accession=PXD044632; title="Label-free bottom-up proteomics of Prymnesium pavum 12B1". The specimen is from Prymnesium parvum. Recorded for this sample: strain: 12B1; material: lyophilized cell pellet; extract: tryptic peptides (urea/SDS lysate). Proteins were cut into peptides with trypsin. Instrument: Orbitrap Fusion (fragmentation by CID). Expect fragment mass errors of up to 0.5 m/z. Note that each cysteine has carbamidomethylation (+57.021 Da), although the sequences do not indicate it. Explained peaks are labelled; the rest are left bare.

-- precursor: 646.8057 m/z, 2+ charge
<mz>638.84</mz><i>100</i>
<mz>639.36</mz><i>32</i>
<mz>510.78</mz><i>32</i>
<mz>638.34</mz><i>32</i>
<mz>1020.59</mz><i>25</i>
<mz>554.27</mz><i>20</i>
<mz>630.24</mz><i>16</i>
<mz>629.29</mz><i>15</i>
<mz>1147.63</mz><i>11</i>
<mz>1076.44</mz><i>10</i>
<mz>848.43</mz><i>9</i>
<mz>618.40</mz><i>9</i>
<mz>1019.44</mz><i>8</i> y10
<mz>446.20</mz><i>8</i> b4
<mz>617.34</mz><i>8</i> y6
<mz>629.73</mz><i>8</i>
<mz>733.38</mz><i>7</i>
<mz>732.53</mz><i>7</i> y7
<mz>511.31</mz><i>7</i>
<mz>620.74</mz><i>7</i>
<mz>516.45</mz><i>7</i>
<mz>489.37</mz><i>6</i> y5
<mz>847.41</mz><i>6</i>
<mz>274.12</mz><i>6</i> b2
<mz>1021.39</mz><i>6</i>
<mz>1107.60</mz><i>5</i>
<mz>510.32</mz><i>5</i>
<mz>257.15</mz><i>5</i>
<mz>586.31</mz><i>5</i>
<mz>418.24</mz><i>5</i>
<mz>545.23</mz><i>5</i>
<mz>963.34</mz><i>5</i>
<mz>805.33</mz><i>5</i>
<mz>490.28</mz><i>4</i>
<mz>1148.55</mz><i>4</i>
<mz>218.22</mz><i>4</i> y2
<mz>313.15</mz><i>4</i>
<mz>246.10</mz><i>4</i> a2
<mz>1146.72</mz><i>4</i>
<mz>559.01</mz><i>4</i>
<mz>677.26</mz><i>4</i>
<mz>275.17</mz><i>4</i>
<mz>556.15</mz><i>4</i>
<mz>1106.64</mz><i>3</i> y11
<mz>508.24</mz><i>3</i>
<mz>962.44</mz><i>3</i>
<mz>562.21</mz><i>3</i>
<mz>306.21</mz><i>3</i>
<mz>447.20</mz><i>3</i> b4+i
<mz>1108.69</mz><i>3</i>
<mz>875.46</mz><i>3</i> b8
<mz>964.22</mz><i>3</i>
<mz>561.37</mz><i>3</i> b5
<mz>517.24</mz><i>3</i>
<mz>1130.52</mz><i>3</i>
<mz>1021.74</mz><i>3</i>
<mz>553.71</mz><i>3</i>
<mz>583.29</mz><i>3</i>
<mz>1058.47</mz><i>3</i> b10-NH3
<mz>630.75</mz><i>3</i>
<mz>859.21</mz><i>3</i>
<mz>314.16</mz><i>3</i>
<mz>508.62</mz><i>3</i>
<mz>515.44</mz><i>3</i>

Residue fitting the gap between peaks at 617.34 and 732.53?
Delta = 115.19; match: aspartate (D) (residue mass 115.03).

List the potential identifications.
WSGDDDKASLAK
Confidence: 99%

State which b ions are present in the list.
b2, b4, b5 and b8.